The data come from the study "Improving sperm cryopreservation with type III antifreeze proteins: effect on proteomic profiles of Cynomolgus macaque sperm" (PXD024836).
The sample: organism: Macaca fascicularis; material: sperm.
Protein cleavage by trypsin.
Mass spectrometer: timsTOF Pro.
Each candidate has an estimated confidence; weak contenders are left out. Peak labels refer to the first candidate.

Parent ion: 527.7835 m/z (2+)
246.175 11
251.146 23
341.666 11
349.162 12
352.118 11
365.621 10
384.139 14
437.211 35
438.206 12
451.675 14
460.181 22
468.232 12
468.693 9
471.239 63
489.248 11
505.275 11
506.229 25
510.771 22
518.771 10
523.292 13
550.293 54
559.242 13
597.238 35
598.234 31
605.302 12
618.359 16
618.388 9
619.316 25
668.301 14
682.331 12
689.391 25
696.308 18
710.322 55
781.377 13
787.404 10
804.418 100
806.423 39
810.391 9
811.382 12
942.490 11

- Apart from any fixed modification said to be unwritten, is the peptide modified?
  Yes. To be listed: carbamidomethylation on C6.

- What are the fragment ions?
  246.175,y(2)
251.146,b(2)
437.211,b(4)
460.181,int. DALC(cam)
471.239,y(8)++
505.275,y(4)
518.771,prec-H2O++
550.293,b(5)
618.359,y(5)
682.331,a(6)
689.391,y(6)
710.322,b(6)
787.404,y(7)-NH3
804.418,y(7)

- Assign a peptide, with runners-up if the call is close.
  LHDALC(cam)VVK (confidence 0.99)

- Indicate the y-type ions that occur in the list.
  y2, y4, y5, y6, y7 and y8.